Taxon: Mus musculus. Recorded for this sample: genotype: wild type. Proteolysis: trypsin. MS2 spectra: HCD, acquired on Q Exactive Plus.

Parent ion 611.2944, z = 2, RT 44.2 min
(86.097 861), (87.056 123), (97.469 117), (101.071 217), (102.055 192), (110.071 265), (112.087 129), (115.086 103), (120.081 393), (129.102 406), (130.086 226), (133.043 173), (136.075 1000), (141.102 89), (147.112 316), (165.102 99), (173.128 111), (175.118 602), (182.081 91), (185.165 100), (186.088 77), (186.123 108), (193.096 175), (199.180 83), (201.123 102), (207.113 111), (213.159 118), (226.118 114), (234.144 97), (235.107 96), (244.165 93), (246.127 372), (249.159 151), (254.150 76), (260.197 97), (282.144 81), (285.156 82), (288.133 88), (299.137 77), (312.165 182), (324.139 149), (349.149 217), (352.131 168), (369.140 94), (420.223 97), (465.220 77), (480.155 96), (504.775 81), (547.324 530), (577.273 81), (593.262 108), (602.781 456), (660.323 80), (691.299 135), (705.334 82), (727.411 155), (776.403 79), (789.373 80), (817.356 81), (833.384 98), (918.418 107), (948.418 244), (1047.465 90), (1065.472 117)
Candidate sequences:
  RFEEELNER | 99%
Modified residues: none
Backbone bonds with an ion: 6 of 8
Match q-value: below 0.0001
Protein: Adenylate cyclase type 2 (Adcy2, Q80TL1)
Residues: 547-555
Taxon: Mus musculus
Precursor neutral mass: 1220.574 Da
Stretches of unproven order: F2-E3, L6-N7
Fragment ions:
L/I immonium 86.097
y1 175.118
parent-NH3^2 602.781
F immonium 120.081
E immonium 102.055
b5 691.299
R-NH3 immonium 112.087
N immonium 87.056
y8 1065.472
b7 918.418
b8 1047.465
y5 660.323
y6 789.373